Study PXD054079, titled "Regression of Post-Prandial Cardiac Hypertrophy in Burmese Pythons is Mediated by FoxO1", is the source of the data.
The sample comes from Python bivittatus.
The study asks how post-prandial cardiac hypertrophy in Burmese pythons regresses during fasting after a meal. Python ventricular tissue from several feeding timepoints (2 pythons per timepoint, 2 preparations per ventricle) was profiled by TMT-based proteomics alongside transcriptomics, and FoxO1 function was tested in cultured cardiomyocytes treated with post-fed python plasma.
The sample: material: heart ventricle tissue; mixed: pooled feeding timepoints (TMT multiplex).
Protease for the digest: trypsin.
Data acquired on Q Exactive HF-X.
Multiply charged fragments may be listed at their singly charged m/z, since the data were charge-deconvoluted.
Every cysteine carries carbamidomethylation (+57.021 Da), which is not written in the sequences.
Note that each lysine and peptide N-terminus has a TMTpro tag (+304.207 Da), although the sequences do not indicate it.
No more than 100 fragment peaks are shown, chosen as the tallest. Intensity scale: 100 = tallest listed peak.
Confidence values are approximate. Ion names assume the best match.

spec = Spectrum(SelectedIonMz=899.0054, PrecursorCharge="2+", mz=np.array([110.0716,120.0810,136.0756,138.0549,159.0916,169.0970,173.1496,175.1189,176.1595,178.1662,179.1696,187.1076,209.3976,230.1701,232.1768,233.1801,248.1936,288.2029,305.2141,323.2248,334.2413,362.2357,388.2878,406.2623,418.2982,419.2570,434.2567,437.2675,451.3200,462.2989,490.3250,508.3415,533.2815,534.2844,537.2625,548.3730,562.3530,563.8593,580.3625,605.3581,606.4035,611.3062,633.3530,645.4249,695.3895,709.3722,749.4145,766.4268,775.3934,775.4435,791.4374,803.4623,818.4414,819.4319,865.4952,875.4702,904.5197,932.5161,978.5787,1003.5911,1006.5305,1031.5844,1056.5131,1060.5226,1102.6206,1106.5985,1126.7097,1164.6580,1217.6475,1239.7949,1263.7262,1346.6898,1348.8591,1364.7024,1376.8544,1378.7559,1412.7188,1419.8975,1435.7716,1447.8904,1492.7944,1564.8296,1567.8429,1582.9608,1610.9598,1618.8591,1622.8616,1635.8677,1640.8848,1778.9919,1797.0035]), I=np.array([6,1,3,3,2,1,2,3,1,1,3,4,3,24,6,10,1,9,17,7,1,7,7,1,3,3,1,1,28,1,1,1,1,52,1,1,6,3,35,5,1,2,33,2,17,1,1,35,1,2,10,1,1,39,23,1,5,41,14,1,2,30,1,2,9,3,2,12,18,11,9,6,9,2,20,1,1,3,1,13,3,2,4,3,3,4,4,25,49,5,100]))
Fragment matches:
451.3200,y1
580.3625,y2
695.3895,y3
766.4268,y4
865.4952,y5
978.5787,y6
1164.6580,y7
1263.7262,y8
1378.7559,y9
1435.7716,y10
362.2357,b1
419.2570,b2
534.2844,b3
633.3530,b4
819.4319,b5
932.5161,b6
1031.5844,b7
1102.6206,b8
1217.6475,b9
1346.6898,b10
562.3530,y2-H2O
334.2413,a1
605.3581,a4
791.4374,a5
904.5197,a6
1003.5911,a7
1797.0035,precursor
159.0916,imm(W)
305.2141,intact tag
Proposed sequence: GGDVWLVADEK, probability 99%
Chemical formula: C69[13C]14H131N15[15N]4O24
Mass error: -0.2 ppm
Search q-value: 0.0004
From protein: GTP-binding protein 10 (GTPBP10, A0A9F2NVM4)
Neutral mass: 1795.996 Da
Order not fixed by the main ion series: none